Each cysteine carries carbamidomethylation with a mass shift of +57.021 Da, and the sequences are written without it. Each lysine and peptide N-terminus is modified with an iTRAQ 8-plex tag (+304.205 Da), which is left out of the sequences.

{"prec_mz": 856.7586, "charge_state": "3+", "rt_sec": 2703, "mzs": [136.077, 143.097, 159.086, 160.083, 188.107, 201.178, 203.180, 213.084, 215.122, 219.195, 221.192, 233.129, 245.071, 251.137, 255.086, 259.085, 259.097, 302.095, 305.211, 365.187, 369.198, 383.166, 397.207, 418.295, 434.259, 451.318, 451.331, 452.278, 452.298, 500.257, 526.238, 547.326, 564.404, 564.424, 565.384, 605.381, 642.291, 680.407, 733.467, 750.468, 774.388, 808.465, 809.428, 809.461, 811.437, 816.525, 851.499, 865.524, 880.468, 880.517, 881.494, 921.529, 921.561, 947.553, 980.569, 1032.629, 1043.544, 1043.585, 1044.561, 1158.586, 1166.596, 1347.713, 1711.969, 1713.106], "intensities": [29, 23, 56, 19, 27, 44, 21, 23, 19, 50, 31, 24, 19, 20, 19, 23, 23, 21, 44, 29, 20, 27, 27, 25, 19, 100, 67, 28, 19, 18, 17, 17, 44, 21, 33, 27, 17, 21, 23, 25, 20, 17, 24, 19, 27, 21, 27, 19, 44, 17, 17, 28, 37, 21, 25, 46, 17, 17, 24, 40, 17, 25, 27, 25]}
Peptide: FLDEAYDEDDADDWLK - 99%
Mods: only the fixed ones
Theoretical neutral mass: 2567.2165 Da
Intensity explained: 25%
Backbone bonds with an ion: 9 of 15
Stretches of unproven order: L2-E4, D7-D9, D10-D12
Explained peaks: 136.077 imm. Y, 302.095 int DDA, 305.211 intact tag, 451.318 y1, 452.278 b1, 564.404 y2, 733.467 y3-NH3, 750.468 y3, 809.428 b4, 865.524 y4, 880.468 b5, 1043.544 b6, 1166.596 y7

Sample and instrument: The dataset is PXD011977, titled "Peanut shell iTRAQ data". organism=Arachis hypogaea. The proteins underwent trypsin digestion. Measurements were performed with TripleTOF 5600 as the instrument.